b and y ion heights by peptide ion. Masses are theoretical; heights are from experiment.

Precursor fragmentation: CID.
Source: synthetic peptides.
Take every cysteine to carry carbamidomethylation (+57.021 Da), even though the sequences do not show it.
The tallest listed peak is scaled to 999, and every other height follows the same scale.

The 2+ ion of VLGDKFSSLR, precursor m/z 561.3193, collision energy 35
175.12 | 31 (y1)
213.16 | 152 (b2)
257.16 | 2 (b5^2)
270.18 | 35 (b3)
288.20 | 24 (y2)
305.17 | 1 (y5^2)
369.22 | 132 (y6^2)
374.21 | 8 (b7^2)
375.24 | 60 (y3)
385.21 | 177 (b4)
426.73 | 43 (y7^2)
455.24 | 999 (y8^2)
462.27 | 375 (y4)
474.26 | 5 (b9^2)
511.79 | 878 (y9^2)
513.30 | 91 (b5)
609.34 | 729 (y5)
660.37 | 111 (b6)
737.43 | 403 (y6)
747.40 | 33 (b7)
834.44 | 17 (b8)
852.46 | 98 (y7)
909.48 | 936 (y8)
947.52 | 65 (b9)
1022.56 | 25 (y9)

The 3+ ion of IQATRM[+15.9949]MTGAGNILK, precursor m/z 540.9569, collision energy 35
187.14 | 1 (y3^2)
242.15 | 84 (b2)
244.17 | 1 (y4^2)
260.20 | 3 (y2)
272.68 | 1 (y5^2)
308.19 | 1 (y6^2)
313.19 | 15 (b3)
359.19 | 4 (b6^2)
373.28 | 2 (y3)
387.23 | 12 (y8^2)
414.23 | 3 (b4)
424.71 | 12 (b7^2)
452.75 | 8 (y9^2)
475.23 | 20 (b8^2)
487.32 | 4 (y4)
526.27 | 12 (y10^2)
544.35 | 2 (y5)
570.34 | 4 (b5)
604.32 | 10 (y11^2)
615.38 | 11 (y6)
624.79 | 4 (b12^2)
654.84 | 97 (y12^2)
672.40 | 37 (y7)
681.34 | 90 (b13^2)
690.36 | 999 (y13^2)
717.37 | 11 (b6)
737.88 | 8 (b14^2)
754.39 | 83 (y14^2)
773.45 | 17 (y8)
848.41 | 2 (b7)
904.49 | 1 (y9)
949.46 | 1 (b8)
1006.48 | 1 (b9)
1051.53 | 2 (y10)
1077.52 | 1 (b10)
1248.58 | 1 (b12)

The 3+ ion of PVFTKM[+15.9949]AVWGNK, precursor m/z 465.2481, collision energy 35
147.11 | 4 (y1)
197.13 | 76 (b2)
252.63 | 3 (y4^2)
261.16 | 5 (y2)
287.17 | 9 (b5^2)
302.17 | 3 (y5^2)
318.18 | 27 (y3)
337.68 | 4 (y6^2)
344.20 | 14 (b3)
360.69 | 11 (b6^2)
396.21 | 24 (b7^2)
411.20 | 35 (y7^2)
445.24 | 51 (b4)
445.74 | 51 (b8^2)
475.25 | 27 (y8^2)
504.26 | 132 (y4)
525.77 | 46 (y9^2)
538.78 | 13 (b9^2)
567.29 | 120 (b10^2)
573.34 | 38 (b5)
599.31 | 999 (y10^2)
603.32 | 34 (y5)
624.32 | 22 (b11^2)
648.84 | 195 (y11^2)
674.36 | 38 (y6)
720.37 | 4 (b6)
791.41 | 6 (b7)
821.40 | 13 (y7)
890.48 | 8 (b8)
949.49 | 2 (y8)
1076.56 | 1 (b9)

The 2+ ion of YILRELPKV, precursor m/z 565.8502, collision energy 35
246.18 | 37 (y2)
273.67 | 2 (b4^2)
277.15 | 44 (b2)
293.18 | 1 (y5^2)
338.19 | 4 (b5^2)
343.23 | 204 (y3)
371.23 | 3 (y6^2)
390.24 | 7 (b3)
394.74 | 26 (b6^2)
427.78 | 28 (y7^2)
443.26 | 76 (b7^2)
456.32 | 42 (y4)
484.32 | 21 (y8^2)
507.31 | 112 (b8^2)
546.34 | 28 (b4)
585.36 | 8 (y5)
675.38 | 121 (b5)
741.46 | 21 (y6)
788.47 | 999 (b6)
854.55 | 99 (y7)
885.52 | 35 (b7)
967.63 | 4 (y8)
1013.61 | 21 (b8)

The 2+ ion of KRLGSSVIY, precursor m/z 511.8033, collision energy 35
182.08 | 64 (y1)
228.16 | 2 (b4^2)
271.67 | 2 (b5^2)
285.20 | 34 (b2)
295.17 | 130 (y2)
315.19 | 7 (b6^2)
364.72 | 151 (b7^2)
398.29 | 205 (b3)
421.27 | 999 (b8^2)
455.31 | 17 (b4)
481.27 | 5 (y4)
542.34 | 18 (b5)
568.30 | 9 (y5)
625.32 | 2 (y6)
629.37 | 24 (b6)
728.44 | 383 (b7)
738.40 | 12 (y7)
841.53 | 176 (b8)
894.50 | 33 (y8)

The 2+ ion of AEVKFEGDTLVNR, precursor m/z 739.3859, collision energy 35
289.16 | 51 (y2)
300.16 | 46 (b3)
352.68 | 16 (b6^2)
359.20 | 50 (y6^2)
381.20 | 23 (b7^2)
388.23 | 83 (y3)
428.25 | 41 (b4)
452.23 | 14 (y8^2)
489.23 | 14 (b9^2)
501.31 | 58 (y4)
525.76 | 29 (y9^2)
575.32 | 188 (b5)
589.81 | 266 (y10^2)
595.31 | 21 (b11^2)
602.36 | 421 (y5)
639.35 | 999 (y11^2)
652.33 | 51 (b12^2)
704.36 | 245 (b6)
717.39 | 336 (y6)
761.38 | 30 (b7)
774.41 | 427 (y7)
876.41 | 161 (b8)
903.45 | 511 (y8)
977.46 | 46 (b9)
1050.52 | 940 (y9)
1090.54 | 34 (b10)
1178.62 | 91 (y10)
1189.61 | 54 (b11)
1277.68 | 27 (y11)
1303.65 | 39 (b12)

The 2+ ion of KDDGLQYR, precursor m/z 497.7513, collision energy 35
175.12 | 31 (y1)
244.13 | 56 (b2)
290.17 | 1 (y4^2)
318.68 | 1 (y5^2)
329.16 | 2 (b6^2)
338.18 | 71 (y2)
359.16 | 246 (b3)
410.70 | 4 (b7^2)
416.18 | 9 (b4)
466.24 | 144 (y3)
529.26 | 27 (b5)
579.32 | 52 (y4)
636.35 | 560 (y5)
657.32 | 39 (b6)
751.37 | 432 (y6)
820.38 | 42 (b7)
866.40 | 999 (y7)

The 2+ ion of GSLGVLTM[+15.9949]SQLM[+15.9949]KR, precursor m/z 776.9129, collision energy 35
258.14 | 45 (b3)
303.21 | 271 (y2)
315.17 | 116 (b4)
414.23 | 238 (b5)
450.25 | 251 (y3)
463.23 | 487 (y7^2)
513.76 | 87 (y8^2)
527.32 | 148 (b6)
563.33 | 228 (y4)
619.83 | 206 (y10^2)
628.37 | 304 (b7)
648.34 | 584 (y11^2)
691.39 | 314 (y5)
704.89 | 447 (y12^2)
748.40 | 286 (y13^2)
778.42 | 23 (y6)
862.43 | 220 (b9)
925.46 | 484 (y7)
990.49 | 69 (b10)
1026.51 | 999 (y8)
1103.58 | 121 (b11)
1139.59 | 825 (y9)
1238.66 | 42 (y10)
1250.61 | 108 (b12)
1295.68 | 42 (y11)
1378.71 | 115 (b13)
1408.77 | 13 (y12)

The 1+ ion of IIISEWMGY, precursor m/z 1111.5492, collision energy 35
340.26 | 28 (b3)
370.14 | 18 (y3)
427.29 | 13 (b4)
556.22 | 252 (y4)
556.33 | 252 (b5)
685.27 | 49 (y5)
742.41 | 999 (b6)
772.30 | 142 (y6)
873.45 | 919 (b7)
885.38 | 185 (y7)
930.48 | 570 (b8)
998.47 | 7 (y8)

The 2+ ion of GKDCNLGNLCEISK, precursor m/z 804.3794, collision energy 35
234.14 | 78 (y2)
301.15 | 64 (b3)
347.23 | 94 (y3)
373.17 | 7 (b7^2)
430.19 | 20 (b8^2)
432.22 | 14 (y7^2)
461.18 | 75 (b4)
476.27 | 92 (y4)
517.27 | 24 (y9^2)
566.75 | 19 (b10^2)
574.29 | 20 (y10^2)
575.22 | 63 (b5)
631.27 | 14 (b11^2)
636.30 | 373 (y5)
654.31 | 27 (y11^2)
687.81 | 56 (b12^2)
688.31 | 250 (b6)
731.33 | 55 (b13^2)
745.33 | 60 (b7)
749.39 | 250 (y6)
775.87 | 34 (y13^2)
859.37 | 79 (b8)
863.43 | 153 (y7)
920.45 | 999 (y8)
972.46 | 150 (b9)
1033.53 | 259 (y9)
1132.49 | 87 (b10)
1147.58 | 184 (y10)
1261.53 | 164 (b11)
1307.61 | 220 (y11)
1374.61 | 331 (b12)
1422.64 | 286 (y12)
1461.65 | 98 (b13)

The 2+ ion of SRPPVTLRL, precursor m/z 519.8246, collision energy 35
219.63 | 1 (b4^2)
244.14 | 326 (b2)
269.16 | 6 (b5^2)
288.20 | 10 (y2)
301.21 | 3 (y5^2)
319.68 | 4 (b6^2)
341.19 | 40 (b3)
349.73 | 26 (y6^2)
376.23 | 18 (b7^2)
398.26 | 255 (y7^2)
401.29 | 15 (y3)
438.25 | 5 (b4)
454.28 | 295 (b8^2)
476.31 | 50 (y8^2)
502.33 | 511 (y4)
537.31 | 46 (b5)
601.40 | 11 (y5)
638.36 | 36 (b6)
698.46 | 49 (y6)
751.45 | 71 (b7)
795.51 | 999 (y7)
907.55 | 19 (b8)

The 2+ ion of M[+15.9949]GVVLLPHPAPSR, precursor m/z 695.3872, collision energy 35
205.06 | 17 (b2)
262.15 | 6 (y2)
304.13 | 118 (b3)
332.68 | 4 (y6^2)
359.20 | 69 (y3)
381.21 | 21 (y7^2)
403.20 | 62 (b4)
430.24 | 24 (y4)
432.24 | 4 (b8^2)
437.75 | 8 (y8^2)
494.29 | 12 (y9^2)
516.29 | 100 (b5)
516.29 | 100 (b10^2)
527.29 | 286 (y5)
543.82 | 41 (y10^2)
593.36 | 39 (y11^2)
608.33 | 52 (b12^2)
621.87 | 36 (y12^2)
629.37 | 272 (b6)
664.35 | 81 (y6)
726.42 | 12 (b7)
761.41 | 999 (y7)
863.48 | 192 (b8)
874.49 | 292 (y8)
960.53 | 47 (b9)
987.57 | 262 (y9)
1031.57 | 88 (b10)
1086.64 | 225 (y10)
1128.62 | 6 (b11)
1185.71 | 2 (y11)
1215.66 | 15 (b12)
1242.73 | 14 (y12)

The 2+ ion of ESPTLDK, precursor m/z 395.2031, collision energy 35
147.11 | 92 (y1)
217.08 | 96 (b2)
262.14 | 693 (y2)
287.17 | 999 (y5^2)
314.13 | 36 (b3)
330.68 | 75 (y6^2)
375.22 | 307 (y3)
415.18 | 26 (b4)
476.27 | 229 (y4)
528.27 | 75 (b5)
573.32 | 168 (y5)
643.29 | 46 (b6)
660.36 | 31 (y6)

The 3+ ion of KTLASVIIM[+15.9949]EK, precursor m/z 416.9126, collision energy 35
147.11 | 69 (y1)
172.12 | 3 (b3^2)
212.10 | 11 (y3^2)
230.15 | 8 (b2)
251.16 | 20 (b5^2)
268.64 | 216 (y4^2)
276.16 | 31 (y2)
300.69 | 160 (b6^2)
325.18 | 931 (y5^2)
343.23 | 254 (b3)
357.23 | 474 (b7^2)
374.72 | 127 (y6^2)
413.77 | 1 (b8^2)
414.27 | 1 (b4)
418.23 | 1 (y7^2)
423.19 | 159 (y3)
453.75 | 6 (y8^2)
487.29 | 71 (b9^2)
501.30 | 221 (b5)
510.29 | 24 (y9^2)
536.27 | 999 (y4)
551.81 | 38 (b10^2)
560.82 | 58 (y10^2)
600.37 | 955 (b6)
649.36 | 497 (y5)
713.46 | 147 (b7)
748.43 | 12 (y6)
826.54 | 1 (b8)
835.46 | 1 (y7)
906.50 | 1 (y8)
973.58 | 1 (b9)